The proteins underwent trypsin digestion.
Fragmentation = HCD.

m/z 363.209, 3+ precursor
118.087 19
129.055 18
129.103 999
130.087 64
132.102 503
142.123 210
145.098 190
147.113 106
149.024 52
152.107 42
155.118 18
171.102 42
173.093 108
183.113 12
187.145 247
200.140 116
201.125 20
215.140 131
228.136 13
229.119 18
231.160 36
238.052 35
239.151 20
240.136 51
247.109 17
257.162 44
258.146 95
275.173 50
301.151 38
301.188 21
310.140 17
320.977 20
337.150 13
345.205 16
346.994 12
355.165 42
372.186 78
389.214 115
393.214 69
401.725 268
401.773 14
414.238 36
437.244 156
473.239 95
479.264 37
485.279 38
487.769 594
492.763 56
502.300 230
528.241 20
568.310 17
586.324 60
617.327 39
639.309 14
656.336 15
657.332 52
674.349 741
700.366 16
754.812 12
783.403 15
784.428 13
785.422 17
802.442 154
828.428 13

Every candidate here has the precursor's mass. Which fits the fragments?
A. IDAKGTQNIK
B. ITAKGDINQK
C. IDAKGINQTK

ITAKGDINQK, labeled B.

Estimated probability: 99%
Identified fragments: 129.103 -> y1-H2O+, 130.087 -> y1-NH3+, 145.098 -> int. TA-CO, 147.113 -> y1+, 173.093 -> int. TA, 187.145 -> a2+, 200.140 -> int. AK, 201.125 -> int. DI-CO, 215.140 -> b2+, 228.136 -> int. IN, 229.119 -> int. DI, 257.162 -> y2-H2O+, 258.146 -> y2-NH3+, 275.173 -> y2+, 301.151 -> int. KGD, 301.188 -> int. TAK, 372.186 -> y3-NH3+, 389.214 -> y3+, 393.214 -> y7-NH3++, 401.725 -> y7++, 414.238 -> int. KGDI, 437.244 -> y8++, 487.769 -> y9++, 502.300 -> y4+, 568.310 -> b6-H2O+, 586.324 -> b6+, 617.327 -> y5+, 656.336 -> y6-H2O+, 674.349 -> y6+, 784.428 -> y7-H2O+, 785.422 -> y7-NH3+, 802.442 -> y7+